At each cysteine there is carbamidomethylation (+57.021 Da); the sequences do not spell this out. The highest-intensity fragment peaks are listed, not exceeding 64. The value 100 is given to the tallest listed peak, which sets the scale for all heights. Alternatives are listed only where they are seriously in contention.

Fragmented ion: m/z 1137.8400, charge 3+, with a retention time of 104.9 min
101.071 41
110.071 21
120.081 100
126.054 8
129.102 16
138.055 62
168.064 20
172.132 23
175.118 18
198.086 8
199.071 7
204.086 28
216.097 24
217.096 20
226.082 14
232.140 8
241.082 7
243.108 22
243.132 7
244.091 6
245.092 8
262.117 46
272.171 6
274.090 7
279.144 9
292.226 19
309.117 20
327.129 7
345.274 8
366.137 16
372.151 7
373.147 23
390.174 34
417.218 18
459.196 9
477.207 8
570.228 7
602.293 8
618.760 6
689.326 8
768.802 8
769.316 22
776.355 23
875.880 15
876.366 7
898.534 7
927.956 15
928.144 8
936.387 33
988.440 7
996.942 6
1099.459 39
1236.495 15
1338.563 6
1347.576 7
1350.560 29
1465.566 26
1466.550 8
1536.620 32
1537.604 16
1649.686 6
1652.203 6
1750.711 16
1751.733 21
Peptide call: FNQSQLEAEENEQITIADNHYCSSGQGQGR as its M+1 isotope [0.80]; FNQSQLEAEENEQ(+0.98)ITIADNHYCSSGQGQGR [0.10]
Protein: TBC1 domain family member 5 (TBC1D5, Q92609); Location: 655-684; Taxon: Homo sapiens; Measured neutral mass: 3410.498 Da (M+1 peak)
Peak identities (best match): 120.081 is imm F, 262.117 is b2, 101.071 is imm Q, 1099.459 is y10, 390.174 is b3, 936.387 is y9, 1536.620 is y14, 1350.560 is y12, 1465.566 is y13, 216.097 is int QS, 776.355 is y8, 373.147 is b3-NH3, 243.108 is int NQ, 110.071 is imm H, 175.118 is y1, 417.218 is y4, 1750.711 is y16, 1236.495 is y11, 875.880 is y16²⁺, 226.082 is int EN-H2O, 459.196 is b4-H2O, 198.086 is int QS-H2O, 689.326 is y7, 602.293 is y6, 768.802 is y14²⁺, 245.092 is b2-NH3, 477.207 is b4, 232.140 is y2, 243.132 is int LE, 372.151 is int NEQ, 1649.686 is y15, 244.091 is int EN, 1338.563 is y24-NH3²⁺, 618.760 is y11²⁺

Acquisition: In terms of species, the sample is from Homo sapiens. Experimental condition: material: peripheral blood mononuclear cells; treatment: inflammatory stimulation plus dexamethasone; extract: cytoplasmic proteins. Digested with trypsin. Fragmentation method: HCD.